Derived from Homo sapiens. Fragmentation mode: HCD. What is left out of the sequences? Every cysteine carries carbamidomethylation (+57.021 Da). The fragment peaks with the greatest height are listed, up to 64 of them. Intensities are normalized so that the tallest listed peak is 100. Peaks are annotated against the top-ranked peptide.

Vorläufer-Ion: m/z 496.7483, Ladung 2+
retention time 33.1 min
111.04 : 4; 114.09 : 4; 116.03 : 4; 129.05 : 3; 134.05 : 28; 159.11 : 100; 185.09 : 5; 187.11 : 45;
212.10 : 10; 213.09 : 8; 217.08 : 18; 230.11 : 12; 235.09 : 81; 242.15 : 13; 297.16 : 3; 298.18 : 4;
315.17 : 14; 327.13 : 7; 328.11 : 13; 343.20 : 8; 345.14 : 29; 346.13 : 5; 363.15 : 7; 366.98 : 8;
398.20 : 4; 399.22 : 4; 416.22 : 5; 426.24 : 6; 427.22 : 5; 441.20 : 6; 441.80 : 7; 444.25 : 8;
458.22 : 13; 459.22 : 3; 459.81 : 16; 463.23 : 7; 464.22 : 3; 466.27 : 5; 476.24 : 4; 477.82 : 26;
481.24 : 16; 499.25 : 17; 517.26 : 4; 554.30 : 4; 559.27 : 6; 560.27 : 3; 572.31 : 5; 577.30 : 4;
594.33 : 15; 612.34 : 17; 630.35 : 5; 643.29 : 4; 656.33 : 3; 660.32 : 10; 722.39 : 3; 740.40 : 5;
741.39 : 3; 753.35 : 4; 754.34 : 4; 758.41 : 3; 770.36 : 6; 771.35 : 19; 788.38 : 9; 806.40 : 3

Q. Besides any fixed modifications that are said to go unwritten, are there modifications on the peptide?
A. No.

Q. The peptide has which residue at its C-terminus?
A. Aspartate, D.

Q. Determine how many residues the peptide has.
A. A total of 9 residues.

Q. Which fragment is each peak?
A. y1 = 134.05 | y2 = 235.09 | y3 = 363.15 | y4 = 476.24 | b2 = 187.11 | b3 = 315.17 | b4 = 416.22 | b5 = 517.26 | b6 = 630.35 | b7 = 758.41 | y1-H2O = 116.03 | y2-H2O = 217.08 | y3-H2O = 345.14 | y3-NH3 = 346.13 | y4-H2O = 458.22 | y5-H2O = 559.27 | y6-H2O = 660.32 | y7-H2O = 788.38 | b3-H2O = 297.16 | b4-H2O = 398.20 | b5-H2O = 499.25 | b6-H2O = 612.34 | b7-H2O = 740.40 | a2 = 159.11 | QT-H2O internal = 212.10 | QT internal = 230.11 | LQ internal = 242.15 | TLQ internal = 343.20 | QTTL internal = 444.25

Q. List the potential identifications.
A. SVQTTLQTD
How sure: confident, 99%

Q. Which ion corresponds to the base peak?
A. At m/z 159.11: a2, corresponding to the first 2 residues (SV), charge 1+, minus CO.